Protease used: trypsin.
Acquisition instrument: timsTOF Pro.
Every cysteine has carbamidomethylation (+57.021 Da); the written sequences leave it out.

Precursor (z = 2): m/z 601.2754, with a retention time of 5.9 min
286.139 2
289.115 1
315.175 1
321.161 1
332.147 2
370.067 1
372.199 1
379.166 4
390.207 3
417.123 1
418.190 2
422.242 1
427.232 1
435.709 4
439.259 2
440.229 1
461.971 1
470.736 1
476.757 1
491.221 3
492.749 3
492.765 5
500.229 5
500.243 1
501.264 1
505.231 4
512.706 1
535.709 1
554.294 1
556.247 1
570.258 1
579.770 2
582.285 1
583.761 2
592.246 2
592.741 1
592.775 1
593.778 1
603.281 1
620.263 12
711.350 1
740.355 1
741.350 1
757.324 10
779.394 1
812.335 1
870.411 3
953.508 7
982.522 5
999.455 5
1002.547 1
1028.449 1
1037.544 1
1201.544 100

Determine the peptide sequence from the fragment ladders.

Precursor (2+) at m/z 601.2754: neutral mass 1200.536 Da.

y ions: C-terminus first, starting mass water plus a proton (19.018):
y(n) 390.207: +371.189 = a stretch of undetermined residues
y(n) 505.231: +115.024 = D
y(n) 620.263: +115.032 = D
y(n) 757.324: +137.061 = H
y(n) 870.411: +113.087 = L/I
y(n) 999.455: +129.044 = E
From the last y ion to the intact peptide (MH+): 202.09 = a gap (could be A + M, or T + T, in either order)

The b ladder begins at 1.007 (a proton) and is read from the N-terminus:
b(n) 332.147: +331.140 = a stretch of undetermined residues
b(n) 582.285: +250.138 = a gap (could be H + L/I, in either order)
b(n) 812.335: +230.050 = a gap consistent with D + D
MH+ less water exceeds the last b ion by 371.20, corresponding to a stretch of undetermined residues

Result: [202.09]ELHDD[371.189], incomplete where a mass is shown. Mass does not tell L from I, so L stands for either.

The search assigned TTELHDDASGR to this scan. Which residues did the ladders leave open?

TT weighs 202.095, for the gap of 202.09.
ASGR weighs 371.192, for the gap of 371.189.
Total: 1200.537 Da calculated, 1200.536 Da from the precursor.

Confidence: 0.99
Fragment ions:
332.15  b3
372.20  y4-H2O
379.17  y7++
390.21  y4
435.71  y8++
491.22  y9-H2O++
500.23  y9++
505.23  y5
554.29  a5
582.29  b5
620.26  y6
757.32  y7
812.34  b7
870.41  y8
999.46  y9
1201.54  prec